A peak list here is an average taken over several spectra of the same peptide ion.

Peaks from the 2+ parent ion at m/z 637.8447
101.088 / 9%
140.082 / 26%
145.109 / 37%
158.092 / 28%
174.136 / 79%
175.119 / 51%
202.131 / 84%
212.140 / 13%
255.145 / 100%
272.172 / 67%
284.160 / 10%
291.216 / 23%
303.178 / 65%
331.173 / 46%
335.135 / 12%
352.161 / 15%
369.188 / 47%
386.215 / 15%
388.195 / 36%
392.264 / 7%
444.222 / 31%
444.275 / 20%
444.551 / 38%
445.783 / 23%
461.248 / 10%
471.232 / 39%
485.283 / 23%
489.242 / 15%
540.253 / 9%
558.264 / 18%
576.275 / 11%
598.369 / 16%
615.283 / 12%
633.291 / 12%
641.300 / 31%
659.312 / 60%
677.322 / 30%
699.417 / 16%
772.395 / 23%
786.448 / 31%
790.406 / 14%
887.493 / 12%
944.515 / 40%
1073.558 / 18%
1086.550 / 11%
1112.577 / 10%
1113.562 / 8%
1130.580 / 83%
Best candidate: [+144.1021]-GEGTSTIVNPR
ID confidence: near certain, 99%
Could also be: nothing close
Mods: an iTRAQ 4-plex tag on the N-terminus; Theoretical neutral mass: 1273.6748 Da; Explained intensity: 72%; Bond coverage: 10 of 10; Species: Arabidopsis thaliana
Peak assignments: 175.12: y1, 272.17: y2, 386.22: y3, 485.28: y4, 598.37: y5, 699.42: y6, 786.45: y7, 887.49: y8, 944.52: y9, 1073.56: y10, 202.13: b1, 331.17: b2, 388.20: b3, 489.24: b4, 576.28: b5, 677.32: b6, 790.41: b7, 158.09: y1-17, 255.15: y2-17, 369.19: y3-17, 471.23: b4-18, 558.26: b5-18, 659.31: b6-18, 772.40: b7-18, 174.14: a1, 303.18: a2, 461.25: a4, 145.11: tag ion

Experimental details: Sample: Arabidopsis thaliana. Tandem mass spectra were obtained by HCD.